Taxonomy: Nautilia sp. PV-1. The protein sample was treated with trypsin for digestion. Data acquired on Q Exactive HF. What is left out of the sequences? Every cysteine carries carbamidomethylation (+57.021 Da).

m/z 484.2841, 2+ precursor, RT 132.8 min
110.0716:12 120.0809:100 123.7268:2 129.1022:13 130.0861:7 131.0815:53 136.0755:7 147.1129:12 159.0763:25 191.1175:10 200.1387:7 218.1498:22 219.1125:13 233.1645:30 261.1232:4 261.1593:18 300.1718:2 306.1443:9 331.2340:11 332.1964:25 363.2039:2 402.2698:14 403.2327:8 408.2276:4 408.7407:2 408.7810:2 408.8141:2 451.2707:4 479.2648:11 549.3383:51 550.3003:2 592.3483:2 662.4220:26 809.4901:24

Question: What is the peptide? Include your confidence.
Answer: SAFLFALAK [confident, 99%]

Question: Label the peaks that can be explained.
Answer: imm F 120.0809, y(1)-H2O 129.1022, y(1)-NH3 130.0861, a(2) 131.0815, y(1) 147.1129, b(2) 159.0763, int(AF-CO) 191.1175, y(2)-H2O 200.1387, y(2) 218.1498, int(AF) 219.1125, int(FL-CO) 233.1645, int(FL) 261.1593, b(3) 306.1443, y(3) 331.2340, int(AFL) 332.1964, y(4) 402.2698, int(FALA) 403.2327, int(FLF) 408.2276, int(AFLF) 479.2648, y(5) 549.3383, y(6) 662.4220, y(7) 809.4901

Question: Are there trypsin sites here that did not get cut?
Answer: Missed sites: 0.